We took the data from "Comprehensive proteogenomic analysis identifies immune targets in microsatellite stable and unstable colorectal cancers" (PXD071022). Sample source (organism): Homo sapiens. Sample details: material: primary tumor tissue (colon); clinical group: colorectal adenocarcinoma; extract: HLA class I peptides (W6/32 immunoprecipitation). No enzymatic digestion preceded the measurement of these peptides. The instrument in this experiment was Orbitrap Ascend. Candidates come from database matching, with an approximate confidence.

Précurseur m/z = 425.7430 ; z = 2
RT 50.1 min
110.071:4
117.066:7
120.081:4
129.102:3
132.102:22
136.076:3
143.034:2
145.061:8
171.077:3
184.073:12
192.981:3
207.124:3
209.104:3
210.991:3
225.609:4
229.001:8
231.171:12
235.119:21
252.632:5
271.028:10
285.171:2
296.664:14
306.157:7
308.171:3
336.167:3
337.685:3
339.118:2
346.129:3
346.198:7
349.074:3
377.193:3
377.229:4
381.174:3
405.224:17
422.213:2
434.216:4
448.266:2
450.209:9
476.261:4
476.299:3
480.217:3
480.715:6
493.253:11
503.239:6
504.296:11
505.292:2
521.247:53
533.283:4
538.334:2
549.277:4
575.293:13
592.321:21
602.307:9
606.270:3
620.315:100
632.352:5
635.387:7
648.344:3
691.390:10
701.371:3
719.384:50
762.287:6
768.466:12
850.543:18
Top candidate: SGAPHAVVL (almost certain, 99%)
Modified residues: none | Theoretical neutral mass: 849.4709 Da | Intensity explained: 68% | Bonds covered: 7 of 8 | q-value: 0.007 | From protein: SH3 domain-containing protein 19 (SH3D19, Q5HYK7) | Observed mass: 849.471 Da | Stretches of unproven order: S1-G2
Annotation:
- 132.102: y1
- 231.171: y2
- 538.334: y5
- 635.387: y6
- 145.061: b2
- 450.209: b5
- 225.609: b5^2+
- 521.247: b6
- 620.315: b7
- 719.384: b8
- 503.239: b6-H2O
- 602.307: b7-H2O
- 701.371: b8-H2O
- 117.066: a2
- 422.213: a5
- 493.253: a6
- 592.321: a7
- 691.390: a8
- 207.124: int(PH-CO)
- 209.104: int(HA)
- 235.119: int(PH)
- 306.157: int(APH)
- 308.171: int(HAV)
- 377.193: int(APHA)
- 405.224: int(PHAV)
- 504.296: int(PHAVV)
- 110.071: H immonium